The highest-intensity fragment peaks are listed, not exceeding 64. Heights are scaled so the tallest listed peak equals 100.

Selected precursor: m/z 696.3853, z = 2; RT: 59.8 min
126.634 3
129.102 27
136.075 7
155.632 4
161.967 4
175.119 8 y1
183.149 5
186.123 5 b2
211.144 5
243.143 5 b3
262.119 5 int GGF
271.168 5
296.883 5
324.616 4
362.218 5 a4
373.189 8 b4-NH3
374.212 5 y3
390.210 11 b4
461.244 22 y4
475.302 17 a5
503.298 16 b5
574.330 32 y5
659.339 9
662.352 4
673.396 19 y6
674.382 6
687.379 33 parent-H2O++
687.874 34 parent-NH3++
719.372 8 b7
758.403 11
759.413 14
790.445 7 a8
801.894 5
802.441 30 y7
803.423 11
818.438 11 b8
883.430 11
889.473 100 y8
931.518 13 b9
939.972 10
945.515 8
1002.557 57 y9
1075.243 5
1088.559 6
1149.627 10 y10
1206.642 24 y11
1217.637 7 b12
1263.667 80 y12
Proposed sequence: KGGFLSEVISAQR
P(correct): 0.99
Modified residues: none | Formula: C61H102N18O19 | Monoisotopic mass: 1390.7569 Da | Precursor mass error: -0.6 ppm | Cleavages seen: 11 of 12 | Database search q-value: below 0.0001 | Source protein: Uncharacterized protein (FEAC_18280, A0A0D8FTL5) | Location: 50-62 | Organism: Ferrimicrobium acidiphilum | Precursor neutral mass: 1390.756 Da

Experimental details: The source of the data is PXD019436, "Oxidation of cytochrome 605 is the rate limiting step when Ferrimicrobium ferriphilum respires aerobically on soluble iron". organism=Ferrimicrobium acidiphilum DSM 19497. Recorded for this sample: strain: DSM 19497; material: cells. Proteins were subjected to digestion with trypsin. Spectra from Orbitrap Fusion, fragmentation method HCD.